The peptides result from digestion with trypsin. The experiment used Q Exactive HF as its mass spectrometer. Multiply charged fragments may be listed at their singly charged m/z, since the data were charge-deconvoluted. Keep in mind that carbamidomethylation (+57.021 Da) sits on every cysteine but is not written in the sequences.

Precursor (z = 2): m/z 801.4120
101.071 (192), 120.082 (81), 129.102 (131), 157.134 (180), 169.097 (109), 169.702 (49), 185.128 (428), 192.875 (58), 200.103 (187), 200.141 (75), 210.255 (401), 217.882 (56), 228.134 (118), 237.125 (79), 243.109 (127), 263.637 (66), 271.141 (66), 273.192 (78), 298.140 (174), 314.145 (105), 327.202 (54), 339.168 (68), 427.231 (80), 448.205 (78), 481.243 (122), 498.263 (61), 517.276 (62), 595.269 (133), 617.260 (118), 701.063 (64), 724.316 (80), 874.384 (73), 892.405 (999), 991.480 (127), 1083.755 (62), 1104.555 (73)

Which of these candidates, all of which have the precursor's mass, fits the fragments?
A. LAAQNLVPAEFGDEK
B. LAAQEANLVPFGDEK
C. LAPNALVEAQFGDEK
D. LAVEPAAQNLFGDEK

A

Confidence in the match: very strong
Peak labels: 448.205 -> y4 | 595.269 -> y5 | 724.316 -> y6 | 892.405 -> y8 | 991.480 -> y9 | 1104.555 -> y10 | 185.128 -> b2 | 498.263 -> b5 | 129.102 -> y1-H2O | 874.384 -> y8-H2O | 481.243 -> b5-NH3 | 157.134 -> a2 | 169.097 -> int PA | 200.103 -> int AQ | 228.134 -> int NL | 243.109 -> int QN | 271.141 -> int AAQ | 298.140 -> int PAE | 314.145 -> int AQN | 327.202 -> int NLV | 427.231 -> int AQNL | 617.260 -> int PAEFGD | 101.071 -> Q immonium | 120.082 -> F immonium